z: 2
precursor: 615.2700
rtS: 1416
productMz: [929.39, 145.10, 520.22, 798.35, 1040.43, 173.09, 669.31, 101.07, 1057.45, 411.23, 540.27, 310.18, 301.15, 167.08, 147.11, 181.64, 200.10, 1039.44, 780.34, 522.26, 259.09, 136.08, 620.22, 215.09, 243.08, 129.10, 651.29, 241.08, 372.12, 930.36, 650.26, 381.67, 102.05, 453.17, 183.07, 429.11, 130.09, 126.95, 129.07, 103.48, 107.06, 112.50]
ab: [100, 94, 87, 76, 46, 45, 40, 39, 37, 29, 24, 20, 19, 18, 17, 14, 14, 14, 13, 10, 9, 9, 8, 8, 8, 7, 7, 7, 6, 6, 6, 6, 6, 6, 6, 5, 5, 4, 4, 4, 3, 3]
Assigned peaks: 101.07 [imm Q], 102.05 [imm E], 129.10 [y1-H2O], 130.09 [y1-NH3], 136.08 [imm Y], 145.10 [a2], 147.11 [y1], 173.09 [b2], 200.10 [internal AQ], 241.08 [internal EE-H2O], 259.09 [internal EE], 301.15 [b3], 310.18 [y2], 411.23 [y3], 520.22 [y8-H2O^2+], 522.26 [y4-H2O], 540.27 [y4], 669.31 [y5], 780.34 [y6-H2O], 798.35 [y6], 929.39 [y7], 1039.44 [y8-H2O], 1040.43 [y8-NH3], 1057.45 [y8]
Possible sequences:
- TAQMEEETYK 99%
Formula: C51H80N12O21S
Theoretical neutral mass: 1228.5282 Da
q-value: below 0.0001
Precursor neutral mass: 1228.525 Da
Order not fixed by the main ion series: T1-A2

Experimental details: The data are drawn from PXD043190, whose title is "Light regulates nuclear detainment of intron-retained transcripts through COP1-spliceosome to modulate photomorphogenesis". Species sampled: Arabidopsis thaliana. Recorded for this sample: genotype: DCS1 overexpression (YFP tag); treatment: immunoprecipitation bait DCS1 (YFP tag). The sample was digested using trypsin. Data were collected with HCD fragmentation on Orbitrap Fusion.